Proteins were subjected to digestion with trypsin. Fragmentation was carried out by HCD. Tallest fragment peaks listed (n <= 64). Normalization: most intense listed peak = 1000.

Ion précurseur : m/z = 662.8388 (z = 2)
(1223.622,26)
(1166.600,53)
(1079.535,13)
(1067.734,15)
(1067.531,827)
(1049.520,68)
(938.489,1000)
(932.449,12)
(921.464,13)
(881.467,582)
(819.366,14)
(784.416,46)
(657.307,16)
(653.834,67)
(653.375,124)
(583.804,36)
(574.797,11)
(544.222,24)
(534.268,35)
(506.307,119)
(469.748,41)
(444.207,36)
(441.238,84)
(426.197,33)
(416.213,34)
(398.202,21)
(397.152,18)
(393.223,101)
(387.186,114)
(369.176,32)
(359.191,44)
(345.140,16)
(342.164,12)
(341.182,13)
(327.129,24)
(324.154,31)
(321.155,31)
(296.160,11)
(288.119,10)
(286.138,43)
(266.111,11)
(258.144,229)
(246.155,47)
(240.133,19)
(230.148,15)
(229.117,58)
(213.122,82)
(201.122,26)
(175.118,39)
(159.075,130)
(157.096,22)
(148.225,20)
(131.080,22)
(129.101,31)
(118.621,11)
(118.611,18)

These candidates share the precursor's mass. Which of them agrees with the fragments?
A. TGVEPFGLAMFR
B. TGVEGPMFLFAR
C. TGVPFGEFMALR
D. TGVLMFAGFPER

The answer is B, TGVEGPMFLFAR. How many b and y ions match? 11 for A, 21 for B, 8 for C and 8 for D.

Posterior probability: 99%
Fragment assignments:
internal-GV-CO 129.101
a_2 131.080
internal-GV 157.096
b_2 159.075
y_1 175.118
internal-VE-CO 201.122
internal-VE 229.117
a_3 230.148
b_3-H2O 240.133
y_2 246.155
b_3 258.144
internal-GVE 286.138
a_4 359.191
b_4-H2O 369.176
b_4 387.186
y_3 393.223
a_5 416.213
b_5-H2O 426.197
y_7^2 441.238
b_5 444.207
y_8^2 469.748
y_4 506.307
y_9^2 534.268
y_10-H2O^2 574.797
y_10^2 583.804
y_5 653.375
prec-H2O^2 653.834
y_6 784.416
b_8 819.366
y_7 881.467
y_8-NH3 921.464
b_9 932.449
y_8 938.489
y_9-H2O 1049.520
y_9 1067.531
y_10 1166.600
y_11 1223.622